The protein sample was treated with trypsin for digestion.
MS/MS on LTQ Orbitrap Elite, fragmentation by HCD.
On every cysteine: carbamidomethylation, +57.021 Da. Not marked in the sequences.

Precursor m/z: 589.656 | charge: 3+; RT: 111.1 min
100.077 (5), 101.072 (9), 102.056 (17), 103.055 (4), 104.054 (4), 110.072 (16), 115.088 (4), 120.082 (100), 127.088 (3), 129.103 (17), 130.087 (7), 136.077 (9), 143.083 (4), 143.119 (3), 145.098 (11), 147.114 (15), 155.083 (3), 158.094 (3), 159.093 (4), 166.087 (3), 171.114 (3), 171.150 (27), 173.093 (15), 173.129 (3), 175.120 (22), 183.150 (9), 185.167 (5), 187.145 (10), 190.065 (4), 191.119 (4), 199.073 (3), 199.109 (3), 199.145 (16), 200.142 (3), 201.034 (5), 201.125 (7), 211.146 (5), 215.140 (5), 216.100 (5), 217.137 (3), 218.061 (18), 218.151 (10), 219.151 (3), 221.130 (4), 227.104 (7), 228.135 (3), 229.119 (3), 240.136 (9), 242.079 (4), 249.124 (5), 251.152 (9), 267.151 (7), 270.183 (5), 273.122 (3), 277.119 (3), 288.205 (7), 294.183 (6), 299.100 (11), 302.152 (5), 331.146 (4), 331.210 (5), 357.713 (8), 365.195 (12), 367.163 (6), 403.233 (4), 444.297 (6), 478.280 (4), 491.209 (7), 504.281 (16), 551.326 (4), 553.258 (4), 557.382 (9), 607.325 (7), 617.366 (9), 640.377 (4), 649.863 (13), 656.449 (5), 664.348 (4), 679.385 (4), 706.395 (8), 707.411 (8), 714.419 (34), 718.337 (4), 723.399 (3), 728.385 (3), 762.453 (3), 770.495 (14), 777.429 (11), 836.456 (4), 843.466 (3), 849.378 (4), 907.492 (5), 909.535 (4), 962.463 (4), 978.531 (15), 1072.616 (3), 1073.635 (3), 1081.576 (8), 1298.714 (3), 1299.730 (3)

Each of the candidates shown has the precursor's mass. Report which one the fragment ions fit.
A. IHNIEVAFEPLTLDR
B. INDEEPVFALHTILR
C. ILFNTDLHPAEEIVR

A, IHNIEVAFEPLTLDR. b and y ions matched in the spectrum: 13 for A, 3 for B and 1 for C.

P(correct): 99%
Fragment assignments: y1 = 175.120 | y3 = 403.233 | y4 = 504.281 | y5 = 617.366 | y6 = 714.419 | y6(2+) = 357.713 | y7 = 843.466 | b2 = 251.152 | b3 = 365.195 | b4 = 478.280 | b5 = 607.325 | b6 = 706.395 | b7 = 777.429 | y1-NH3 = 158.094 | y2-NH3 = 273.122 | imm(E) = 102.056 | imm(H) = 110.072 | imm(F) = 120.082
Likely interfering peptide: VVAAEGVGSLFK, charge 2, m/z 588.84; its peaks: y1 = 147.114 | b2 = 199.145 | b3 = 270.183 | y2 = 294.183 | y5 = 551.326 | y7 = 707.411 | y8 = 836.456 | y9 = 907.492 | y10 = 978.531